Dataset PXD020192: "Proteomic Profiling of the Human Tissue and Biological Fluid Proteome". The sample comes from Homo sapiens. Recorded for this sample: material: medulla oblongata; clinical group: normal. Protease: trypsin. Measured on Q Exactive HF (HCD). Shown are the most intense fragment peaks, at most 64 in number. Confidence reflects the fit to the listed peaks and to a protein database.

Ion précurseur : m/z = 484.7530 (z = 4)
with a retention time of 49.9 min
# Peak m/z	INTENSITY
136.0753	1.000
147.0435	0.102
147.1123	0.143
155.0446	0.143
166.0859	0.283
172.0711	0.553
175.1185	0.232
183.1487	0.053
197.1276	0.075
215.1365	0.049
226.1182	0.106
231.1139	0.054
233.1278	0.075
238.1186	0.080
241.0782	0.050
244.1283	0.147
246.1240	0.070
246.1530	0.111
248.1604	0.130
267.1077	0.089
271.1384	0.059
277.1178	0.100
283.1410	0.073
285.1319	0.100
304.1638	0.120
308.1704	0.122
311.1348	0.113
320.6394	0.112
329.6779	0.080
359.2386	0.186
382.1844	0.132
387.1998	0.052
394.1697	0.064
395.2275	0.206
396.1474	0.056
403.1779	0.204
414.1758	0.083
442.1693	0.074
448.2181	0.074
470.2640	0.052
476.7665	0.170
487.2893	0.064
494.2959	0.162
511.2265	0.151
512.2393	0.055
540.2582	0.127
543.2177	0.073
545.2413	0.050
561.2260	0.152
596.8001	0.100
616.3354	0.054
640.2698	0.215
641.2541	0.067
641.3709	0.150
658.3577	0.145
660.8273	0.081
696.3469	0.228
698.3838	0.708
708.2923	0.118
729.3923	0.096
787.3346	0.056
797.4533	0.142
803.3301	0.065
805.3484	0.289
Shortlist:
  [Carbamidomethyl]-IHEEEVRELQEQLAR: 30%
  IH[Carbamidomethyl]EEEVRELQEQLAR: 10%
These differ only in where the modification sits.
Assignments (best match):
y1	175.1185
y3	359.2386
b8^2	540.2582
b2	308.1704
y2	246.1530
b9^2	596.8001
b10^2	660.8273
y4	487.2893
y5	616.3354
y4-NH3	470.2640